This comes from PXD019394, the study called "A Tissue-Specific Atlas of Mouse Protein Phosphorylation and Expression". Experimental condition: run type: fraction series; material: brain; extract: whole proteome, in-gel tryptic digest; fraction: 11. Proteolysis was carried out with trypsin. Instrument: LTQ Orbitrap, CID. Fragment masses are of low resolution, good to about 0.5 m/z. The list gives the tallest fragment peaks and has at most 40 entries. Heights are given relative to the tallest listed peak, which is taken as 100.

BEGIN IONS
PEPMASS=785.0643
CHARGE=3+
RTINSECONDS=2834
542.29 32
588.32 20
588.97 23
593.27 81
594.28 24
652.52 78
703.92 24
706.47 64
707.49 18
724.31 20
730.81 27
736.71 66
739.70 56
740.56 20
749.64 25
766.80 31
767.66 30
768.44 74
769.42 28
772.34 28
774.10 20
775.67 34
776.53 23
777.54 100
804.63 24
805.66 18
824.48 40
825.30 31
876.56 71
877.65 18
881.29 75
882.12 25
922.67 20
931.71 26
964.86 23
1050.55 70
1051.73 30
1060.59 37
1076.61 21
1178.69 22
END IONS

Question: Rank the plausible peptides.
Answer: LAQIHIQQQDQC(pam)VAITEESK, 90%

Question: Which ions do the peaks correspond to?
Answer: 588.32 (b10^2) | 593.27 (y5) | 594.28 (y5 isotope) | 652.52 (b11^2) | 706.47 (y6) | 707.49 (y6 isotope) | 739.70 (b12^2) | 775.67 (y13^2) | 777.54 (y7) | 804.63 (b7) | 824.48 (b14^2) | 876.56 (y8) | 877.65 (y8 isotope) | 881.29 (b15^2) | 922.67 (b16-H2O^2) | 931.71 (b16^2) | 964.86 (y16^2) | 1050.55 (y9) | 1051.73 (y9 isotope) | 1060.59 (b9 or b18^2) | 1178.69 (y10)

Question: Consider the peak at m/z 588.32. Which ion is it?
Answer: Assignment for m/z 588.32: b10^2, i.e. the first 10 residues (LAQIHIQQQD), charge 2+.

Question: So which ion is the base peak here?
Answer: For m/z 777.54, the assignment is y7: the last 7 residues (AITEESK), charge 1+.

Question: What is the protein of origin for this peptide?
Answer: Dynactin subunit 3 (Dctn3, Q9Z0Y1), residues 129 to 148.

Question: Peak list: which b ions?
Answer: b7, b10, b11, b12, b14, b15 and b16.